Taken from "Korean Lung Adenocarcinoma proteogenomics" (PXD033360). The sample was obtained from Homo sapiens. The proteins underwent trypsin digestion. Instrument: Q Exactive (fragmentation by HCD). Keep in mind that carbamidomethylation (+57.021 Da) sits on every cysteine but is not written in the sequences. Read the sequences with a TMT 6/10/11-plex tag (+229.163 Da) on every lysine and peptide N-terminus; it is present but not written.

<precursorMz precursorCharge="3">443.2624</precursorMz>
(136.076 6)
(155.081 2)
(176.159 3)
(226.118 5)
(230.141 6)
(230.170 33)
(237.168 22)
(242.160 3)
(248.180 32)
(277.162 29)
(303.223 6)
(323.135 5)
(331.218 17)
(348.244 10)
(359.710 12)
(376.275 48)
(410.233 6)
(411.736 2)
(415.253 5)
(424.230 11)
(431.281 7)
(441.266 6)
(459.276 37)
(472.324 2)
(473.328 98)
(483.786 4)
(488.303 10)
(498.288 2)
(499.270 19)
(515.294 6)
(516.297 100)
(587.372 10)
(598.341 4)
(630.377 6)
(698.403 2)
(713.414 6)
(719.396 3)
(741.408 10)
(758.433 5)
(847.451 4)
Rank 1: TQGPQNPK (0.99)
PTMs: only the fixed ones; Elemental formula: C52[13C]8H100N14[15N]2O17; Monoisotopic mass: 1326.7661 Da; Share of listed intensity explained: 73%; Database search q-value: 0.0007; Protein match: Acyl-coenzyme A thioesterase 9, mitochondrial (ACOT9, Q9Y305); Species: Homo sapiens; Neutral mass: 1326.765 Da; Cleavage: one end was not made by the enzyme
Peak identities:
516.297 → b3+
473.328 → y2+
376.275 → y1+
459.276 → b2+
230.170 → whole tag
237.168 → y2++
499.270 → b3-NH3+
331.218 → b1+
741.408 → b5+
488.303 → a3+
587.372 → y3+
431.281 → a2+
303.223 → a1+
441.266 → b2-H2O+
713.414 → a5+
226.118 → int(PQ)
698.403 → y4-NH3+
498.288 → b3-H2O+
155.081 → int(GP)